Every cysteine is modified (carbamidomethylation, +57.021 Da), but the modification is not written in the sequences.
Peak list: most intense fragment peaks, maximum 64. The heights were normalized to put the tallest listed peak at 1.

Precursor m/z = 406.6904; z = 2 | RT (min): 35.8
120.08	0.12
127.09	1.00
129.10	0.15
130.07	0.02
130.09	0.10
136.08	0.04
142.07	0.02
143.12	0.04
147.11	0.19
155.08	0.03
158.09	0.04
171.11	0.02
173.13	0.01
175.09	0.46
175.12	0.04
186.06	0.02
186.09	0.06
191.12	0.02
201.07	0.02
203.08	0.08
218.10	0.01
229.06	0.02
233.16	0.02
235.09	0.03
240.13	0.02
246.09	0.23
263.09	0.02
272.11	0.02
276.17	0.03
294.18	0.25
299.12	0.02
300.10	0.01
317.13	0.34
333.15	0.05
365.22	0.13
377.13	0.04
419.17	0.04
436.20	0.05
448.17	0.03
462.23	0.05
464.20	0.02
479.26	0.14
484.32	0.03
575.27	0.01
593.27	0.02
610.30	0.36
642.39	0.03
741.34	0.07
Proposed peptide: AMMNAFK
Chance of being right: 0.99
Modified residues: none; Formula: C35H57N9O9S2; Intensity explained: 66%; Stretches of unproven order: none
Matched peaks:
120.08	0.12 <imm(F)>
127.09	1.00 <unassigned>
129.10	0.15 <y1-H2O>
130.07	0.02 <unassigned>
130.09	0.10 <y1-NH3>
136.08	0.04 <unassigned>
142.07	0.02 <unassigned>
143.12	0.04 <unassigned>
147.11	0.19 <y1>
155.08	0.03 <unassigned>
158.09	0.04 <int. NA-CO>
171.11	0.02 <unassigned>
173.13	0.01 <unassigned>
175.09	0.46 <a2>
175.12	0.04 <unassigned>
186.06	0.02 <unassigned>
186.09	0.06 <int. NA>
191.12	0.02 <unassigned>
201.07	0.02 <unassigned>
203.08	0.08 <b2>
218.10	0.01 <int. MN-CO>
229.06	0.02 <unassigned>
233.16	0.02 <unassigned>
235.09	0.03 <int. MM-CO>
240.13	0.02 <y4++>
246.09	0.23 <int. MN>
263.09	0.02 <int. MM>
272.11	0.02 <unassigned>
276.17	0.03 <y2-H2O>
294.18	0.25 <y2>
299.12	0.02 <unassigned>
300.10	0.01 <unassigned>
317.13	0.34 <int. MNA>
333.15	0.05 <int. NAF>
365.22	0.13 <y3>
377.13	0.04 <int. MMN>
419.17	0.04 <unassigned>
436.20	0.05 <unassigned>
448.17	0.03 <b4>
462.23	0.05 <y4-NH3>
464.20	0.02 <unassigned>
479.26	0.14 <y4>
484.32	0.03 <unassigned>
575.27	0.01 <unassigned>
593.27	0.02 <y5-NH3>
610.30	0.36 <y5>
642.39	0.03 <unassigned>
741.34	0.07 <y6>

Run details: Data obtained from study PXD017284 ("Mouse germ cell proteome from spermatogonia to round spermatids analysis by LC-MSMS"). The sample originates from Mus musculus. Proteins were proteolysed with trypsin. Setup: Q Exactive HF, HCD.